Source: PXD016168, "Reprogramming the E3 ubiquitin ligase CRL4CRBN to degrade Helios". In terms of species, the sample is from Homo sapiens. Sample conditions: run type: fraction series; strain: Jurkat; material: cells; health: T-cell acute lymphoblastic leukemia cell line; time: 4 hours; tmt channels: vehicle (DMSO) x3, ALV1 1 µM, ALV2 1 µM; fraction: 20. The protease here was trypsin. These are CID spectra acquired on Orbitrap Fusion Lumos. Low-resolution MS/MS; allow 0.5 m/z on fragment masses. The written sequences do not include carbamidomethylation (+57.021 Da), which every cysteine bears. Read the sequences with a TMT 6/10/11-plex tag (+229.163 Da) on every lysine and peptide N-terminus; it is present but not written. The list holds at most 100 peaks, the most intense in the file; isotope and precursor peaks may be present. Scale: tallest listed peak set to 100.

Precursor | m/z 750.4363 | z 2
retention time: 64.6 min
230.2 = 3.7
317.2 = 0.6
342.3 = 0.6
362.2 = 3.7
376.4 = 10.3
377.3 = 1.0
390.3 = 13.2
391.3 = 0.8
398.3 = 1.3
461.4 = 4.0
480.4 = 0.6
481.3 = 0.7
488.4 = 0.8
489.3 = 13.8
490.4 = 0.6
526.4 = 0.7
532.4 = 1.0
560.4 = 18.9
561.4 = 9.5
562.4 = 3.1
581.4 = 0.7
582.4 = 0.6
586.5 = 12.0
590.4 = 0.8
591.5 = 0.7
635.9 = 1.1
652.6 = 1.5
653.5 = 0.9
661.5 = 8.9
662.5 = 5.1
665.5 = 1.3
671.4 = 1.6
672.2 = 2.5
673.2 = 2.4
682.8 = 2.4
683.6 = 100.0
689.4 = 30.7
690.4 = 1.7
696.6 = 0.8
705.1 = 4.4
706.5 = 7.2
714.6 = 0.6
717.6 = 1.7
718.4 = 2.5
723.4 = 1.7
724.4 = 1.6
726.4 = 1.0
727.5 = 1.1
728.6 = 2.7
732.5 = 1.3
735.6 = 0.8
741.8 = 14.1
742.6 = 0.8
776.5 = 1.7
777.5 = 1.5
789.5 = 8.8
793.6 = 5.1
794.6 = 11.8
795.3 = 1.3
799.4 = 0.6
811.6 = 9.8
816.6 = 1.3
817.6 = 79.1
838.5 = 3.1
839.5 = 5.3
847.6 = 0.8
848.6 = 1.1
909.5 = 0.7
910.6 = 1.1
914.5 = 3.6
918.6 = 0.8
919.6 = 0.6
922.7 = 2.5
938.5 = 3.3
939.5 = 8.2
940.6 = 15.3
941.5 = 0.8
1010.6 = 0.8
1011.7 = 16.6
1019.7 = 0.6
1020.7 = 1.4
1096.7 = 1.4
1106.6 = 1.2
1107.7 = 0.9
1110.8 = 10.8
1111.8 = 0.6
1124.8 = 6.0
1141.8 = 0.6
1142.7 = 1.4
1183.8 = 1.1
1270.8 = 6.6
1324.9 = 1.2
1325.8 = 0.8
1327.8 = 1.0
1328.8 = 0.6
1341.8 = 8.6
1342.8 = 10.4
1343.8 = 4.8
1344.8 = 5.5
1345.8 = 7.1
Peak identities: a1 362.2, y1 376.4, y1 M+1 377.3, b1 390.3, b1 M+1 391.3, a2 461.4, b2 489.3, b2 M+1 490.4, b3 560.4, b3 M+1 561.4, y3 586.5, a4 661.5, y4 683.6, b4 689.4, b4 M+1 690.4, precursor-H2O^2 741.8, a5 789.5, y5-H2O 793.6, y5-NH3 794.6, y5 811.6, b5 817.6, b6 914.5, y6-H2O 922.7, y6 940.6, y6 M+1 941.5, y7 1011.7, y8 1110.8, y8 M+1 1111.8, b8 1124.8
Likeliest peptide: CVAEQPPLK
Reliability: very strong
Modifications: only the fixed ones
Calculated monoisotopic mass: 1498.8583 Da
Mass error: -0.2 ppm
Explained intensity: 73%
Cleavages seen: 7 of 8
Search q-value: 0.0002
Protein match: Genetic suppressor element 1 (GSE1, Q14687)
Residues: 777-785
Protein's organism: Homo sapiens